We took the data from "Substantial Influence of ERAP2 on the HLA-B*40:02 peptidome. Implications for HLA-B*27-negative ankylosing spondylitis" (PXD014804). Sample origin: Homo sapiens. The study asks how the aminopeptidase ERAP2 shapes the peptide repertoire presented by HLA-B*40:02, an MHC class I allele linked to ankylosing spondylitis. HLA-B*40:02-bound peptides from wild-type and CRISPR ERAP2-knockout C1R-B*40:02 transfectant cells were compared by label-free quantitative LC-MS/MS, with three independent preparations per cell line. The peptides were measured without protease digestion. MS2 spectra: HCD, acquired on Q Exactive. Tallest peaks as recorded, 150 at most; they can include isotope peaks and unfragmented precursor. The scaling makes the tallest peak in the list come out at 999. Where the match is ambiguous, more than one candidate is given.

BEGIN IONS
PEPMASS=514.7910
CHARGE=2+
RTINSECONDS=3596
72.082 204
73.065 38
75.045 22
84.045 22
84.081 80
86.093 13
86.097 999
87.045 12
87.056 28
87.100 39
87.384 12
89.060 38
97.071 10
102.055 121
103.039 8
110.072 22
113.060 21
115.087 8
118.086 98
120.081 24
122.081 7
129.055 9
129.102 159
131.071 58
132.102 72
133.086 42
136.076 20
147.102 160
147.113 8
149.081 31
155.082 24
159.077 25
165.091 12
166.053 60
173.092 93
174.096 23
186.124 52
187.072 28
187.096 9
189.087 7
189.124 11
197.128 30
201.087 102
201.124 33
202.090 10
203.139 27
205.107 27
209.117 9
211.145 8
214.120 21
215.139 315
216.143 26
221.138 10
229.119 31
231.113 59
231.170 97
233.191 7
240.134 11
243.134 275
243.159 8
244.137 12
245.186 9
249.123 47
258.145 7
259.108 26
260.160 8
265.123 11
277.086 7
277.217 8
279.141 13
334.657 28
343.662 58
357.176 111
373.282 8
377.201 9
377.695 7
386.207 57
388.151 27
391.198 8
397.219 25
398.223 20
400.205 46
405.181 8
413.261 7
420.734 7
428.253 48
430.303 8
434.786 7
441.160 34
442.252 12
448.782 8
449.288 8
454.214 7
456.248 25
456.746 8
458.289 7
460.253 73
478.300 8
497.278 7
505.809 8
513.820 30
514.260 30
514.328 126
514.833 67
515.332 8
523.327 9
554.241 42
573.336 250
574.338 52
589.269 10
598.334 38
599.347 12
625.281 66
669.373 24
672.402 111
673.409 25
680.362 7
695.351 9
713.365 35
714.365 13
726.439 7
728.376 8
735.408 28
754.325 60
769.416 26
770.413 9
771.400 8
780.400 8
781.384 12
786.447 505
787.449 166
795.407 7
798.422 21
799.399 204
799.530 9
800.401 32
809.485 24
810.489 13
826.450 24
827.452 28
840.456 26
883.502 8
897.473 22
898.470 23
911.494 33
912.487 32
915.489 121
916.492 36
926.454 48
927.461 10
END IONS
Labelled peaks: immonium V 72.08 | immonium E-H2O 84.05 | immonium L/I 86.10 | immonium N 87.06 | immonium L/I iso1 87.10 | immonium E 102.06 | y1 118.09 | internal DA-CO 159.08 | internal NV-CO 186.12 | internal DA 187.07 | y2 189.12 | internal NV 214.12 | a2 215.14 | a2 iso1 216.14 | b2 243.13 | b2 iso1 244.14 | b3 357.18 | b7^2 420.73 | a4 428.25 | b4 456.25 | y4 460.25 | y5 573.34 | y5 iso1 574.34 | y6 672.40 | y6 iso1 673.41 | y7-NH3 769.42 | y7-NH3 iso1 770.41 | y7 786.45 | y7 iso1 787.45 | b7 840.46 | a8 883.50 | y8-H2O 897.47 | y8-NH3 898.47 | b8 911.49 | y8 915.49 | y8 iso1 916.49
Plausible peptides:
  LENVIRDAV, 0.99
Elemental formula: C44H77N13O15; Mass error: +1.2 ppm; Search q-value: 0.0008; Source protein: Histone H4 (H4C1, P62805); Residues: 63-71; Species: Homo sapiens; Observed mass: 1027.567 Da; Order taken from the database: R6-D7